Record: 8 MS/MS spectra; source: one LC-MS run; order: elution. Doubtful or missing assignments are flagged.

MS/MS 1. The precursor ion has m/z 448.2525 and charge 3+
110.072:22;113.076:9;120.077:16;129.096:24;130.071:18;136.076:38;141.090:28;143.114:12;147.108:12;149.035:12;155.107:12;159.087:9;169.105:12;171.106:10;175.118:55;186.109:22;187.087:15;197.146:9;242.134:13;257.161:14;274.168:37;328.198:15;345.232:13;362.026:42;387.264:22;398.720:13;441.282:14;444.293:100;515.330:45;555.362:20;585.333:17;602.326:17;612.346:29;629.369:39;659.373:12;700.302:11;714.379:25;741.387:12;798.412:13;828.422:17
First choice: K(cam)AAISGENAGLVR
Estimated confidence: possible, 50%
Lower-ranked matches: (cam)-KAAISGENAGLVR (unlikely, 20%); anything else (unlikely, 30%)
Positional isomers that this scan does not fully resolve.
Annotated peaks, assuming the first: 120.08 b2-H2O++; 175.12 y1+; 257.16 b2+; 328.20 b3+; 441.28 b4+; 444.29 y4+; 515.33 y5+; 585.33 b6+; 612.35 y6-NH3+; 629.37 y6+; 714.38 b7+; 741.39 y7-NH3+; 798.41 y8-NH3+; 828.42 b8+

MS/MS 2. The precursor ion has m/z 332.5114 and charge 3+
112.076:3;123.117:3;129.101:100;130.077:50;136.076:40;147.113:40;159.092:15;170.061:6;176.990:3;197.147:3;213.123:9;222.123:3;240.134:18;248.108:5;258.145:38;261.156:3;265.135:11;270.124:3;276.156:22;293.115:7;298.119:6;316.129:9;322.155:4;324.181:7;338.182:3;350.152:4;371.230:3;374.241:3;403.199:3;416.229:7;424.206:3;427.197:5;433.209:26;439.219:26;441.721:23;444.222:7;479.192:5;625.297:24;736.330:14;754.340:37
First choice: not identified

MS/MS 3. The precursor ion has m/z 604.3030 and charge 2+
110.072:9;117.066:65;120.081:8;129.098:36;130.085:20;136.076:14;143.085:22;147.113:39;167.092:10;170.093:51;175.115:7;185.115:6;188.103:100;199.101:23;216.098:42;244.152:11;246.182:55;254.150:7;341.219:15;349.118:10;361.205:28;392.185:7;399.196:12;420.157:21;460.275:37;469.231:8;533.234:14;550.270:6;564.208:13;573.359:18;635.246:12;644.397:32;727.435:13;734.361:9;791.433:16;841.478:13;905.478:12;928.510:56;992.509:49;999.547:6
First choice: (cam)-SASNM(ox)AIVDVK
Estimated confidence: likely, 65%
Lower-ranked matches: anything else (unlikely, 35%)
Annotated peaks: 117.07 a1+; 130.09 y1-NH3+; 147.11 y1+; 188.10 a2+; 216.10 b2+; 246.18 y2+; 349.12 internal SNM(ox); 361.21 y3+; 420.16 internal ASNM(ox); 460.28 y4+; 564.21 b5+; 573.36 y5+; 635.25 b6+; 644.40 y6+; 727.44 y7-CH4SO+; 791.43 y7+; 841.48 y8-CH4SO+; 905.48 y8+; 928.51 y9-CH4SO+; 992.51 y9+; 999.55 y10-CH4SO+

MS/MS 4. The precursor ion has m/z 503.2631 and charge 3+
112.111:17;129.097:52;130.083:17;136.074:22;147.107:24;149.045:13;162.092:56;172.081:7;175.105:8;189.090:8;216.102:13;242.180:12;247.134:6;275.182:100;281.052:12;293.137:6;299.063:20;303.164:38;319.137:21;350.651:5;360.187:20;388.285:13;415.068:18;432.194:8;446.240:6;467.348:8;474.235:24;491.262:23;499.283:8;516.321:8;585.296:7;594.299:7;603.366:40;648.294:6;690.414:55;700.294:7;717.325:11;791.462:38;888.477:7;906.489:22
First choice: (+26)-IYGNQDTSSQLKK
Estimated confidence: probable, 90%
PTMs: an acetaldehyde adduct on the N-terminus
Monoisotopic mass: 1506.7678 Da
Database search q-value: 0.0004
Annotated peaks: 112.11 a1+; 136.07 imm(Y); 360.19 b3+; 446.24 a4+; 474.24 b4+; 594.30 y11-H2O++; 690.41 y6+; 700.29 b6-NH3+; 717.33 b6+; 791.46 y7+; 888.48 y8-H2O+; 906.49 y8+

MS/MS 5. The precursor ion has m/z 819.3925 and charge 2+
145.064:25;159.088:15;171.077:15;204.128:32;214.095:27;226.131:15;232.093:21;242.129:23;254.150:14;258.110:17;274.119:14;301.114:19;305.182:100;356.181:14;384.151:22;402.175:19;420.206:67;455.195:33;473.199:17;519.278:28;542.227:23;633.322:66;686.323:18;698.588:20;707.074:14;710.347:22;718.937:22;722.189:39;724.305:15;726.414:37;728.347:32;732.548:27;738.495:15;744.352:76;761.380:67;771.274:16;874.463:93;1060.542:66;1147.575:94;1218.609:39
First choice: SGSSTASWIQNVDTK(cam)
Estimated confidence: likely, 65%
Lower-ranked matches: anything else (unlikely, 35%)
Annotated peaks: 232.09 b3+; 274.12 internal SW; 301.11 b4-H2O+; 305.18 y2+; 420.21 y3+; 473.20 b6-H2O+; 519.28 y4+; 633.32 y5+; 744.35 y6-NH3+; 761.38 y6+; 874.46 y7+; 1060.54 y8+; 1147.58 y9+; 1218.61 y10+

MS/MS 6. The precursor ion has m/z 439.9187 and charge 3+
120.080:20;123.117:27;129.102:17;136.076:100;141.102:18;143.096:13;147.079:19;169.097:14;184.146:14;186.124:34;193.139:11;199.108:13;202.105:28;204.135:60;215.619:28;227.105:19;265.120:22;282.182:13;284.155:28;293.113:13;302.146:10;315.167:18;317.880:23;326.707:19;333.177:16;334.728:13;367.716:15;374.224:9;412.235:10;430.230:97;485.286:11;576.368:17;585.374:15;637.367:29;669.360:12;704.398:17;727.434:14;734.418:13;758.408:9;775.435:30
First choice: YELK(cam)LAIPEGK
Estimated confidence: likely, 65%
Lower-ranked matches: (cam)-YELKLAIPEGK (unlikely, 10%); anything else (unlikely, 25%)
Positional isomers that this scan does not fully resolve.
Annotated peaks, assuming the first: 129.10 y1-H2O+; 136.08 imm(Y); 186.12 y2-H2O+; 204.14 y2+; 215.62 y4++; 265.12 a2+; 282.18 internal AIP; 293.11 b2+; 315.17 y3-H2O+; 333.18 y3+; 430.23 y4+; 704.40 b5+; 727.43 y7+; 758.41 b6-NH3+; 775.44 b6+

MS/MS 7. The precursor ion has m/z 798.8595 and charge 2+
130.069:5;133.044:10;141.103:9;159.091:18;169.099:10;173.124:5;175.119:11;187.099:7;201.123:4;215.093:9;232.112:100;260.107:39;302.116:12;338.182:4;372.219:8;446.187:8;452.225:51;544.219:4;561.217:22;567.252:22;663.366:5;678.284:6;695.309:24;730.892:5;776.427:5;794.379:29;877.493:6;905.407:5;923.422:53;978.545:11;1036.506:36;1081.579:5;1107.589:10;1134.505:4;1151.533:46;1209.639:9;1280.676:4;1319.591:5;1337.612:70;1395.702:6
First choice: C(cam)VWDIEVQN(deam)NYR
Estimated confidence: confident, 98%
PTMs: carbamidomethylation on C1 and deamidation on N9
Monoisotopic mass: 1595.7038 Da
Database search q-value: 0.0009
Annotated peaks: 133.04 a1+; 159.09 imm(W); 175.12 y1+; 232.11 a2+; 260.11 b2+; 302.12 internal WD; 338.18 y2+; 446.19 b3+; 452.23 y3+; 561.22 b4+; 567.25 y4+; 678.28 y5-NH3+; 695.31 y5+; 794.38 y6+; 905.41 y7-H2O+; 923.42 y7+; 1036.51 y8+; 1134.51 y9-NH3+; 1151.53 y9+; 1319.59 y10-H2O+; 1337.61 y10+

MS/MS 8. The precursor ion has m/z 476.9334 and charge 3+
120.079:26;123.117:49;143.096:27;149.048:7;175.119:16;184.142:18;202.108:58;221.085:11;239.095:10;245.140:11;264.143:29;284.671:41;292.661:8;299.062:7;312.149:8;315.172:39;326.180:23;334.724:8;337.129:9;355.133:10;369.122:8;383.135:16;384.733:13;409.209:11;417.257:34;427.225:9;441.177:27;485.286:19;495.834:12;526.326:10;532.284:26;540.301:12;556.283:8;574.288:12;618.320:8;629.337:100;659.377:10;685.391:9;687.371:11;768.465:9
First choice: FPLDTLIPDGK(cam)R
Estimated confidence: likely, 75%
Lower-ranked matches: anything else (unlikely, 25%)
Annotated peaks: 120.08 imm(F); 175.12 y1+; 315.17 y5++; 417.26 y3+; 532.28 y4+; 540.30 internal PLDTL; 574.29 b5+; 629.34 y5+; 659.38 a6+; 687.37 b6+

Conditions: The sample was taken from Homo sapiens. The study tests whether human amniotic fluid glycoproteins bind the macrophage galactose-type C-type lectin (MGL, CLEC10A), a possible immunoregulatory route during pregnancy. Amniotic fluid proteins were isolated by MGL pull-down and by the GalNAc-binding lectins WFL and VVL, and identified by LC-MS/MS. MGL-isolated proteins were also separated by gel into fractions. Recorded for this sample: material: amniotic fluid. Peptides were generated by digestion with trypsin. What were the spectra measured on? Orbitrap Exploris 480.